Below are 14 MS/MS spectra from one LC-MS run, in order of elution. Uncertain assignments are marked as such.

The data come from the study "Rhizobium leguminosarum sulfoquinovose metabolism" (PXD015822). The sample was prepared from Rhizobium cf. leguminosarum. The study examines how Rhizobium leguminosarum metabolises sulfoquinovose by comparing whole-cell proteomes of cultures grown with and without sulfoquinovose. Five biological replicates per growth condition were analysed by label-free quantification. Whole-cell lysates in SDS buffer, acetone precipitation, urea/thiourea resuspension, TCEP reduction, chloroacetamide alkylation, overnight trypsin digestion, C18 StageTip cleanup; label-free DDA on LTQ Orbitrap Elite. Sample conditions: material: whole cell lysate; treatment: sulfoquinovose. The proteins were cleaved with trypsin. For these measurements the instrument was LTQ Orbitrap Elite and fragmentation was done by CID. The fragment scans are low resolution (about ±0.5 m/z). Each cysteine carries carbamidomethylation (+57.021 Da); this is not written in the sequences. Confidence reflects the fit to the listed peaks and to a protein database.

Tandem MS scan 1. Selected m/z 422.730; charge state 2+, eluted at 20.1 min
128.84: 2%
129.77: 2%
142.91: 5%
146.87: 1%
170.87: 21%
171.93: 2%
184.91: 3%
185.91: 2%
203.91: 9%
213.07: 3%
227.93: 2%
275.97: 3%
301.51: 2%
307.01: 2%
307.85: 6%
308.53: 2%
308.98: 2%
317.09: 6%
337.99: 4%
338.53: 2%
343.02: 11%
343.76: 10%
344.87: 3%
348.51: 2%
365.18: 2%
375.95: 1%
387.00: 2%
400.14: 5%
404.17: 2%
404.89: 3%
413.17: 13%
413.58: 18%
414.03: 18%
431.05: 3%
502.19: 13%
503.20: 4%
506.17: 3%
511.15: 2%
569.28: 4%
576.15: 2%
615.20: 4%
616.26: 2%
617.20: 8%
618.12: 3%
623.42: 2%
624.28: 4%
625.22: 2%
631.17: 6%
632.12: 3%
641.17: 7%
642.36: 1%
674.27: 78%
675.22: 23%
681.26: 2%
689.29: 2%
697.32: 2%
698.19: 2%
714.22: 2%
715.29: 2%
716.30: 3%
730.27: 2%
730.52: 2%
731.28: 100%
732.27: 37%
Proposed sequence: IGGDANIGK (prob. 0.99)
Intensity explained: 77%; Backbone bonds with an ion: 7 of 8
What each peak is:
mz,ion
142.91,a2
170.87,b2
203.91,y2
317.09,y3
343.02,b4
413.17,y4-18
413.58,precursor-18^2+
414.03,b5
431.05,y4
502.19,y5
503.20,y5 isotope
617.20,y6
618.12,y6 isotope
641.17,b7
642.36,b7 isotope
674.27,y7
675.22,y7 isotope
681.26,b8-17
714.22,y8-17
731.28,y8
732.27,y8 isotope

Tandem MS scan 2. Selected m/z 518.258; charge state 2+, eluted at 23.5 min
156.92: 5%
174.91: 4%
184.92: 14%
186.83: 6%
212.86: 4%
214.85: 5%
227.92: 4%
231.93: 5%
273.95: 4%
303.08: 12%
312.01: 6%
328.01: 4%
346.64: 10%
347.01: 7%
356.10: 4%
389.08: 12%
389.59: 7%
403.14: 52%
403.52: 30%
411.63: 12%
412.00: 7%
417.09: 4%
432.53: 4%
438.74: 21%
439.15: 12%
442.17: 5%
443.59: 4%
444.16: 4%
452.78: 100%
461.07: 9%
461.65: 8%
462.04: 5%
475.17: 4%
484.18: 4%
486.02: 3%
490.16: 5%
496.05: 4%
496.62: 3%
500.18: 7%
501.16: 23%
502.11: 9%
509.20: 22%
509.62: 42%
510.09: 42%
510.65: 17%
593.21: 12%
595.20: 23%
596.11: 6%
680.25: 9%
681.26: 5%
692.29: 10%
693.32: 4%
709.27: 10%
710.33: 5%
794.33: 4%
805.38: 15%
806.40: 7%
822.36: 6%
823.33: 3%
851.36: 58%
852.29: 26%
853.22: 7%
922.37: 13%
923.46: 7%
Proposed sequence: IAGNSPSFDK (prob. 0.99)
Intensity explained: 41%; Backbone bonds with an ion: 6 of 9
What each peak is:
mz,ion
356.10,b4
452.78,y9-18^2+
461.65,y9^2+
496.05,y4
509.62,precursor-18^2+
510.09,precursor-17^2+
593.21,y5
680.25,y6
681.26,y6 isotope
794.33,y7
851.36,y8
852.29,y8 isotope
922.37,y9
923.46,y9 isotope

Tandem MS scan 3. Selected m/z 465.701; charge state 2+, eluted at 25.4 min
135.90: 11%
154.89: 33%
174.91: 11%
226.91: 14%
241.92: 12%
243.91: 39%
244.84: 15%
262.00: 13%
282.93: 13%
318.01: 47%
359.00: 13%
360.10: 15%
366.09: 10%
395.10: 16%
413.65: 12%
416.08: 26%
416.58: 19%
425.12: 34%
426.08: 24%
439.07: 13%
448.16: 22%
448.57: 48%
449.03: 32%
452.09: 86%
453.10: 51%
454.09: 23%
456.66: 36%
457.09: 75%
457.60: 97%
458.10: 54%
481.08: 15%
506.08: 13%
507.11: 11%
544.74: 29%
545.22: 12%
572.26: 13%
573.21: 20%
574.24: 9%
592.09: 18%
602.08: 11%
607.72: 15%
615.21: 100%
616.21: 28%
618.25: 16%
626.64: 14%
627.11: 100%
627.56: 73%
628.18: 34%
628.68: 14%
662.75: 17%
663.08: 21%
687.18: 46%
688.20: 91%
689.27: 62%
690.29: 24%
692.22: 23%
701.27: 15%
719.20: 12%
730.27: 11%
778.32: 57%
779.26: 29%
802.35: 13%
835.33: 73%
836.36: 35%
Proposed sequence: DQDFYSR (prob. 0.90)
Intensity explained: 12%; Backbone bonds with an ion: 5 of 6
What each peak is:
mz,ion
135.90,imm. Y
174.91,y1
226.91,b2-17
243.91,b2
262.00,y2
359.00,b3
425.12,y3
456.66,precursor-18^2+
506.08,b4
572.26,y4
687.18,y5

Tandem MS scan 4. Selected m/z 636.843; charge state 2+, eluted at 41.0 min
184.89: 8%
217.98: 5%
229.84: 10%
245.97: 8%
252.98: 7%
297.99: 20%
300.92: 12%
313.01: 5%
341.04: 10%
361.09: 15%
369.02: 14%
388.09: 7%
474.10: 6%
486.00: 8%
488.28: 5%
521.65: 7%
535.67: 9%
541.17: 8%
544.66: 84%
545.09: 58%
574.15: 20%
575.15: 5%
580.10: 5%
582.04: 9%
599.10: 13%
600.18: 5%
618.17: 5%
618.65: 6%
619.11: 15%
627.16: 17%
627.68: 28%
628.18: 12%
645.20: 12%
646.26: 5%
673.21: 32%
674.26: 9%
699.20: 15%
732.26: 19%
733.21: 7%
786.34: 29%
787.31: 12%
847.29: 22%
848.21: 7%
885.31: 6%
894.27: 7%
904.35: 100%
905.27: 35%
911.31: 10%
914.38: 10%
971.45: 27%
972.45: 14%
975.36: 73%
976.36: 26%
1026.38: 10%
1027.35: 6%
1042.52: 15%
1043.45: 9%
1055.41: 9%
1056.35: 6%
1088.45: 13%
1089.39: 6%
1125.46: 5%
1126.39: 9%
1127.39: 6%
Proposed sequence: LAIAGDSAGEGLAK (prob. 0.99)
Intensity explained: 60%; Backbone bonds with an ion: 11 of 13
What each peak is:
mz,ion
184.89,b2
217.98,y2
297.99,b3
313.01,y3-18
341.04,a4
369.02,b4
388.09,y4
488.28,y11^2+
541.17,b6
544.66,y12^2+
574.15,y6
575.15,y6 isotope
580.10,y13^2+
627.68,precursor-18^2+
645.20,y7
646.26,y7 isotope
699.20,b8
732.26,y8
733.21,y8 isotope
847.29,y9
848.21,y9 isotope
885.31,b10
904.35,y10
905.27,y10 isotope
914.38,a11
975.36,y11
976.36,y11 isotope
1055.41,b12
1056.35,b12 isotope
1088.45,y12
1089.39,y12 isotope
1126.39,b13
1127.39,b13 isotope

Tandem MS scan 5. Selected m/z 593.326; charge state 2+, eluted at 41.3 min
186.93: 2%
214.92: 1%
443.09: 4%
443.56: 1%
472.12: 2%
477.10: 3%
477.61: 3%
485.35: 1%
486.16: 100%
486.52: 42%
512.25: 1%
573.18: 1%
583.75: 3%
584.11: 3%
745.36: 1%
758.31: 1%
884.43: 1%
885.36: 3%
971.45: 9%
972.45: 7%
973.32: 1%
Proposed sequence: TLPEATGEVIR (prob. 0.90)
Intensity explained: 61%; Backbone bonds with an ion: 2 of 10
What each peak is:
mz,ion
477.10,y9-18^2+
486.16,y9^2+
512.25,b5
584.11,precursor-18^2+
971.45,y9

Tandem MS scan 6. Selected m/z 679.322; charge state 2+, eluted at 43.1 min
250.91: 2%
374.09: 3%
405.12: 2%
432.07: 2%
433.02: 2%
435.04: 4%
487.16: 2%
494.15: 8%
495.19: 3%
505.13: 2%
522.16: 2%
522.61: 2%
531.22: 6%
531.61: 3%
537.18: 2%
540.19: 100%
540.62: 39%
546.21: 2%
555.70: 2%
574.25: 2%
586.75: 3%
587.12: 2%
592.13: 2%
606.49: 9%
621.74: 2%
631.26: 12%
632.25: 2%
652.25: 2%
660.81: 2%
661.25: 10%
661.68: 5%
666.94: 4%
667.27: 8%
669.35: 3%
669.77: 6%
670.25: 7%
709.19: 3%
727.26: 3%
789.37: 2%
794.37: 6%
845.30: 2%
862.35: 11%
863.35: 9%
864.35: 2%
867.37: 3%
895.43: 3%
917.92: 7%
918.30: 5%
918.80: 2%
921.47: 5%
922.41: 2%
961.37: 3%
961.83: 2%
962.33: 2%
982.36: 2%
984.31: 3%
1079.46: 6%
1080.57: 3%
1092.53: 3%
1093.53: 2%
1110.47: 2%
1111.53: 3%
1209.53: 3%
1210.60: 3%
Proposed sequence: DYPSTYGSLAQR (prob. 0.99)
Intensity explained: 42%; Backbone bonds with an ion: 7 of 11
What each peak is:
mz,ion
374.09,y3
435.04,a4
487.16,y4
540.19,y10^2+
546.21,b5-18
574.25,y5
631.26,y6
632.25,y6 isotope
709.19,b6-18
727.26,b6
794.37,y7
895.43,y8
984.31,b9
1079.46,y10
1080.57,y10 isotope

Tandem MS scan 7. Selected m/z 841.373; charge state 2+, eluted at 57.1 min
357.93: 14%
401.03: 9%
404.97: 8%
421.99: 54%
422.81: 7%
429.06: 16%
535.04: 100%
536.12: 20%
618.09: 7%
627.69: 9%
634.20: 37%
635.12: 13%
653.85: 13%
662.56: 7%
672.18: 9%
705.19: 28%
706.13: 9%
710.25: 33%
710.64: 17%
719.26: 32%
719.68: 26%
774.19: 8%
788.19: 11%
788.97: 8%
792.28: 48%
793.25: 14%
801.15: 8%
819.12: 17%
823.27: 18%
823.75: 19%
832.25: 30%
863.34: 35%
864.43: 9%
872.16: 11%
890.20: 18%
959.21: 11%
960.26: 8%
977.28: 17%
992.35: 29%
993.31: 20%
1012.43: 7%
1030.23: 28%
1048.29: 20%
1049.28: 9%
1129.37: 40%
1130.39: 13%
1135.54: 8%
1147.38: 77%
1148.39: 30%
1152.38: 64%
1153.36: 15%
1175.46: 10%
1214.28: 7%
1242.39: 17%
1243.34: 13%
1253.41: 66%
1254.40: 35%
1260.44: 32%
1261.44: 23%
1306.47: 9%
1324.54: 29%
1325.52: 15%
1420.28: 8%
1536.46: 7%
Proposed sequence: DELATCEASAVICDK (prob. 0.99)
Intensity explained: 89%; Backbone bonds with an ion: 11 of 14
What each peak is:
mz,ion
357.93,b3
401.03,a4
404.97,y3-17
421.99,y3
422.81,y3 isotope
429.06,b4
535.04,y4
536.12,y4 isotope
618.09,y11-18^2+
627.69,y11^2+
634.20,y5
635.12,y5 isotope
653.85,y12-18^2+
662.56,y12^2+
672.18,b6-18
705.19,y6
706.13,y6 isotope
710.25,y13-18^2+
719.26,y13^2+
774.19,y7-18
792.28,y7
793.25,y7 isotope
801.15,b7-18
819.12,b7
832.25,precursor-18^2+
863.34,y8
864.43,y8 isotope
872.16,b8-18
890.20,b8
959.21,b9-18
977.28,b9
992.35,y9
993.31,y9 isotope
1030.23,b10-18
1048.29,b10
1049.28,b10 isotope
1129.37,b11-18
1130.39,b11-18 isotope
1135.54,y10-17
1147.38,b11
1148.39,b11 isotope
1152.38,y10
1153.36,y10 isotope
1242.39,b12-18
1243.34,b12-18 isotope
1253.41,y11
1254.40,y11 isotope
1260.44,b12
1261.44,b12 isotope
1306.47,y12-18
1324.54,y12
1325.52,y12 isotope

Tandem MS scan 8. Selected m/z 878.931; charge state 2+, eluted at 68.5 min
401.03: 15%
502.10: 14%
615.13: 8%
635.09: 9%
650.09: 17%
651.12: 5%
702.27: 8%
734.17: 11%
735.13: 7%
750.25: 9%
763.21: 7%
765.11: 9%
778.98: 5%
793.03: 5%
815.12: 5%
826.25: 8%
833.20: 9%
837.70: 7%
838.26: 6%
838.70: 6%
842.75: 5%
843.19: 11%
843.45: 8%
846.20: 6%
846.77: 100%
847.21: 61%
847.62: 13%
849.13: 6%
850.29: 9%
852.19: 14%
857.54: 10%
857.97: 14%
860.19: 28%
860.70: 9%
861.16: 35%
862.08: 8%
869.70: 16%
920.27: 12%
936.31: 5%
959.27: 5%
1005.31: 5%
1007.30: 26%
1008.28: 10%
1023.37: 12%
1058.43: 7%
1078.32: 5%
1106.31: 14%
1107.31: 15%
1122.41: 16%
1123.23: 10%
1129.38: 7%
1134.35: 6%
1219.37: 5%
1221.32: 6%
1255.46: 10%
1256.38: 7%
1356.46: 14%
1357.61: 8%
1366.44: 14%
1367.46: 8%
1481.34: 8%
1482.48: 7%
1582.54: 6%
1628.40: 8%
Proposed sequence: KFDMIVSSM(+15.99)SITPER (prob. 0.60); or KFDM(+15.99)IVSSMSITPER (prob. 0.35)
What each peak is (first sequence):
mz,ion
401.03,y3
502.10,y4
615.13,y5
635.09,b5
702.27,y6
734.17,b6
735.13,b6 isotope
849.13,y7
869.70,precursor-18^2+
936.31,y8
1005.31,y9-18
1023.37,y9
1122.41,y10
1123.23,y10 isotope
1255.46,b11
1256.38,b11 isotope
1356.46,b12
1357.61,b12 isotope
1366.44,y12
1367.46,y12 isotope
1582.54,b14

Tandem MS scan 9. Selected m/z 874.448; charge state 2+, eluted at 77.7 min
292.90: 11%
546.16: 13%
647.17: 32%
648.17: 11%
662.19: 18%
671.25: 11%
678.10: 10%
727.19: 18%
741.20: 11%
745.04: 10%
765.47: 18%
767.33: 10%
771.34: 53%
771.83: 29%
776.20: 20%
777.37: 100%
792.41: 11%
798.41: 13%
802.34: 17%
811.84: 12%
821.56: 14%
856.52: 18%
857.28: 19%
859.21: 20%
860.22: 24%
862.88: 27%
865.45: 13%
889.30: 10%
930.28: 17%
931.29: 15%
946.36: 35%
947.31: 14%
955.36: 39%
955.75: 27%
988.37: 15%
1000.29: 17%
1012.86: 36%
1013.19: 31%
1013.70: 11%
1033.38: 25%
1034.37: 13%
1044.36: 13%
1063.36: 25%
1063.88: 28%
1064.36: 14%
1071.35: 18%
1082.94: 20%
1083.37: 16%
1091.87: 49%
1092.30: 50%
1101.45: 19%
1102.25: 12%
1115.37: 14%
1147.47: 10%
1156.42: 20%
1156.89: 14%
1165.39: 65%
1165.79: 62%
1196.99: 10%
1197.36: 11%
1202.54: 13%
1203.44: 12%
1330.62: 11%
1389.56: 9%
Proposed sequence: NFAVVALSGELTQNER (prob. 0.90)
Intensity explained: 21%; Backbone bonds with an ion: 7 of 15
What each peak is:
mz,ion
546.16,y4
647.17,y5
648.17,y5 isotope
802.34,b8
859.21,b9
865.45,precursor-18^2+
889.30,y7
946.36,y8
947.31,y8 isotope
988.37,b10
1033.38,y9
1034.37,y9 isotope
1083.37,b11-18
1101.45,b11
1202.54,b12
1203.44,b12 isotope
1330.62,b13

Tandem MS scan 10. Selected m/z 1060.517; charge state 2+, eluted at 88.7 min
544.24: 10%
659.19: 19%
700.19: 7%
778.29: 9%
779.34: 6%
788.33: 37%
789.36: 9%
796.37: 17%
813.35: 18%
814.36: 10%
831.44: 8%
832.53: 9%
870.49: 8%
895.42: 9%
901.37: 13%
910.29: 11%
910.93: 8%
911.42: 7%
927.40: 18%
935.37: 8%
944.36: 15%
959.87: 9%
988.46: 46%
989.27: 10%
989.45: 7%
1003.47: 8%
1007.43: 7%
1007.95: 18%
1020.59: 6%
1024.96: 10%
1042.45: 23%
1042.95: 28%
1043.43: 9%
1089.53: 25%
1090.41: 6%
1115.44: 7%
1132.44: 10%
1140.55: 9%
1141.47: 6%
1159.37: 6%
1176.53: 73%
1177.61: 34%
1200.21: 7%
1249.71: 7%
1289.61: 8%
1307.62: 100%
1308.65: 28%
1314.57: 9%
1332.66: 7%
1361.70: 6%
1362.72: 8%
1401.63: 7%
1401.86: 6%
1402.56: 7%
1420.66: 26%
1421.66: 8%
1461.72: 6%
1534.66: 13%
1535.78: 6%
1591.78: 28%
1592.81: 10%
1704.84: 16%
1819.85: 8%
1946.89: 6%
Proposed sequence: NSVDLGNIMSTSIEDQIQR (prob. 0.99)
Intensity explained: 73%; Backbone bonds with an ion: 14 of 18
What each peak is:
mz,ion
544.24,y4
659.19,y5
700.19,b7
788.33,y6
789.36,y6 isotope
796.37,b8-17
813.35,b8
814.36,b8 isotope
901.37,y7
910.29,y16^2+
927.40,b9-17
944.36,b9
959.87,y17^2+
988.46,y8
989.27,y8 isotope
1089.53,y9
1090.41,y9 isotope
1115.44,b11-17
1132.44,b11
1176.53,y10
1177.61,y10 isotope
1289.61,y11-18
1307.62,y11
1308.65,y11 isotope
1314.57,b13-18
1332.66,b13
1402.56,y12-18
1420.66,y12
1421.66,y12 isotope
1461.72,b14
1534.66,y13
1535.78,y13 isotope
1591.78,y14
1592.81,y14 isotope
1704.84,y15
1819.85,y16

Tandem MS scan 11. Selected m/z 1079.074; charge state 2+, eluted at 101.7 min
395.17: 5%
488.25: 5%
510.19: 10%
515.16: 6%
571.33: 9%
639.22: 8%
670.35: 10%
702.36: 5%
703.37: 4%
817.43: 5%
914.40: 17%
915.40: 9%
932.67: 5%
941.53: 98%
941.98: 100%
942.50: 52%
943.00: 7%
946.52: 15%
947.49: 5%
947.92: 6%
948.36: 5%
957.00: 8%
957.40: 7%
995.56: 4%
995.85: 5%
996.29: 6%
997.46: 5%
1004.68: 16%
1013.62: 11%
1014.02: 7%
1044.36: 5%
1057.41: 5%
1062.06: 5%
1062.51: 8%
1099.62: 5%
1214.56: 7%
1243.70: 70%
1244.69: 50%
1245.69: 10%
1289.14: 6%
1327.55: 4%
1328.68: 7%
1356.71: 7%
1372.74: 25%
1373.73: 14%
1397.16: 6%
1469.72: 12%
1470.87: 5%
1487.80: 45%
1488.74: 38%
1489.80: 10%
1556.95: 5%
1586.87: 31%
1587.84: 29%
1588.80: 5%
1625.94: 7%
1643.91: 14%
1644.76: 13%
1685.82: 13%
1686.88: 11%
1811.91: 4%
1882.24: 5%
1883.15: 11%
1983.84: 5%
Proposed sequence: FQPVVVDEPTVEDTISILR (prob. 0.99)
Intensity explained: 56%; Backbone bonds with an ion: 11 of 18
What each peak is:
mz,ion
488.25,y4
571.33,b5
670.35,b6
702.36,y6
817.43,y7
914.40,b8
915.40,b8 isotope
932.67,y17-18^2+
941.98,y17^2+
946.52,y8
947.49,y8 isotope
1243.70,y11
1244.69,y11 isotope
1372.74,y12
1373.73,y12 isotope
1469.72,y13-18
1470.87,y13-18 isotope
1487.80,y13
1488.74,y13 isotope
1556.95,b14
1586.87,y14
1587.84,y14 isotope
1685.82,y15
1686.88,y15 isotope

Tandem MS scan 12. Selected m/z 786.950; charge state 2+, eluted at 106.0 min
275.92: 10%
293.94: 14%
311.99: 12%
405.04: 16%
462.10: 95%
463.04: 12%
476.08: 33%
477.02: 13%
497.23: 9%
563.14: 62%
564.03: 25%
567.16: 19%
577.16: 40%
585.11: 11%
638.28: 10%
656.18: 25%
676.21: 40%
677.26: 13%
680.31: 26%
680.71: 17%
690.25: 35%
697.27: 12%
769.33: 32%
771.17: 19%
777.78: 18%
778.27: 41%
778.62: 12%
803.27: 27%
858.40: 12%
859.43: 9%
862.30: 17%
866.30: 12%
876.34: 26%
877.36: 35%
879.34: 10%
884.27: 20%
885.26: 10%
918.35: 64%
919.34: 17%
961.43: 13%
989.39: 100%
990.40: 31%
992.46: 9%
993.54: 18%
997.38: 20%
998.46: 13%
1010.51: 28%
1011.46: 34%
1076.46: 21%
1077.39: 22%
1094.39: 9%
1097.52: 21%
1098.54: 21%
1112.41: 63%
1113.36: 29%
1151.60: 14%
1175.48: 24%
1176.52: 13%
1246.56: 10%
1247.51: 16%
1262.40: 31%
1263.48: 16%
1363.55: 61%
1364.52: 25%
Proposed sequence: NVLGLSLSLLSAETR (prob. 0.99)
Intensity explained: 37%; Backbone bonds with an ion: 9 of 14
What each peak is:
mz,ion
275.92,y2
405.04,y3
476.08,y4
477.02,y4 isotope
497.23,b5
563.14,y5
564.03,y5 isotope
567.16,b6-17
676.21,y6
677.26,y6 isotope
680.31,b7-17 or y13^2+
697.27,b7
777.78,precursor-18^2+
876.34,y8
879.34,b9-18
989.39,y9
990.40,y9 isotope
992.46,b10-18
993.54,b10-17
1010.51,b10
1076.46,y10
1097.52,b11
1151.60,b12-17
1246.56,y12

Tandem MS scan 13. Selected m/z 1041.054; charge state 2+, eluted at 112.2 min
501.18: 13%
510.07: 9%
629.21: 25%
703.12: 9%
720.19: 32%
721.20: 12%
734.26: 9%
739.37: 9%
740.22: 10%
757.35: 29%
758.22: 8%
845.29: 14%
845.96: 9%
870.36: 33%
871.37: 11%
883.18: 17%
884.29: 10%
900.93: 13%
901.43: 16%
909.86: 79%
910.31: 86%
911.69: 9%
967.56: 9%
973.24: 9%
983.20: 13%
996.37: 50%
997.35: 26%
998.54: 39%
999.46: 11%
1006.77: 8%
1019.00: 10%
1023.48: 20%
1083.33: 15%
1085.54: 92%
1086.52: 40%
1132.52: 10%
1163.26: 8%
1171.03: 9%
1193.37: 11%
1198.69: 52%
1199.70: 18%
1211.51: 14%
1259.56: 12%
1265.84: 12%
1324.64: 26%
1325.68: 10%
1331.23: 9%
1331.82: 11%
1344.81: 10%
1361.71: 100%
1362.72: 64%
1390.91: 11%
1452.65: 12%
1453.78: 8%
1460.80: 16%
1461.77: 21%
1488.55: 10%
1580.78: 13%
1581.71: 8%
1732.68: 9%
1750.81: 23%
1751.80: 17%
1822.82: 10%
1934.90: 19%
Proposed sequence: DFPNFVYLSQIQQGLAIK (prob. 0.99)
Intensity explained: 72%; Backbone bonds with an ion: 12 of 17
What each peak is:
mz,ion
501.18,y5
629.21,y6
703.12,b6-17
720.19,b6
721.20,b6 isotope
739.37,y7-18
757.35,y7
758.22,y7 isotope
870.36,y8
871.37,y8 isotope
883.18,b7
884.29,b7 isotope
910.31,y16^2+
996.37,b8
997.35,b8 isotope
998.54,y9
999.46,y9 isotope
1083.33,b9
1085.54,y10
1086.52,y10 isotope
1198.69,y11
1199.70,y11 isotope
1211.51,b10
1324.64,b11
1325.68,b11 isotope
1361.71,y12
1362.72,y12 isotope
1452.65,b12
1453.78,b12 isotope
1460.80,y13
1580.78,b13
1581.71,b13 isotope
1732.68,b15-18
1750.81,b15
1751.80,b15 isotope
1934.90,b17

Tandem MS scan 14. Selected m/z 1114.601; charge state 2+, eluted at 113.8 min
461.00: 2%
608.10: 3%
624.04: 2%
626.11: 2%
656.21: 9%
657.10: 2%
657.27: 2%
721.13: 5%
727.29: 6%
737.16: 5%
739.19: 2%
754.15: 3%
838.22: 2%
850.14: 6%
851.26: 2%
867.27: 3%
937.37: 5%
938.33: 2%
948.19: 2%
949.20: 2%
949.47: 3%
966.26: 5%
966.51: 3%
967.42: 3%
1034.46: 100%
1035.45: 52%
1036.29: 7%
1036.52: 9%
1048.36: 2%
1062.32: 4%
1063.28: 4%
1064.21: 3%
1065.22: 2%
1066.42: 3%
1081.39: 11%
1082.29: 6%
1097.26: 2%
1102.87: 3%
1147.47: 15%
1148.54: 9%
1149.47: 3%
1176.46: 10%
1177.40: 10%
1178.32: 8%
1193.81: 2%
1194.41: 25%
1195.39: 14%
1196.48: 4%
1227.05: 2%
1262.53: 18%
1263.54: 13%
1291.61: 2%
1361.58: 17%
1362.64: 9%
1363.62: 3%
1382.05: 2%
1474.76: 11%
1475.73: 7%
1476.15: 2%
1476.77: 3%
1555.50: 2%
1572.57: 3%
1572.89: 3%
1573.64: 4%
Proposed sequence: QSFDYIIVDLPPLAPVVDAR (prob. 0.90)
Intensity explained: 80%; Backbone bonds with an ion: 8 of 19
What each peak is:
mz,ion
461.00,b4-17
624.04,b5-17
656.21,y6
657.10,y6 isotope
727.29,y7
737.16,b6-17
754.15,b6
850.14,b7-17
851.26,b7-17 isotope
867.27,b7
937.37,y9
949.20,b8-17
966.26,b8
1034.46,y10
1035.45,y10 isotope
1081.39,b9
1082.29,b9 isotope
1147.47,y11
1148.54,y11 isotope
1176.46,b10-18
1177.40,b10-17
1178.32,b10-17 isotope
1194.41,b10
1195.39,b10 isotope
1262.53,y12
1263.54,y12 isotope
1291.61,b11
1361.58,y13
1362.64,y13 isotope
1474.76,y14
1475.73,y14 isotope
1572.57,b14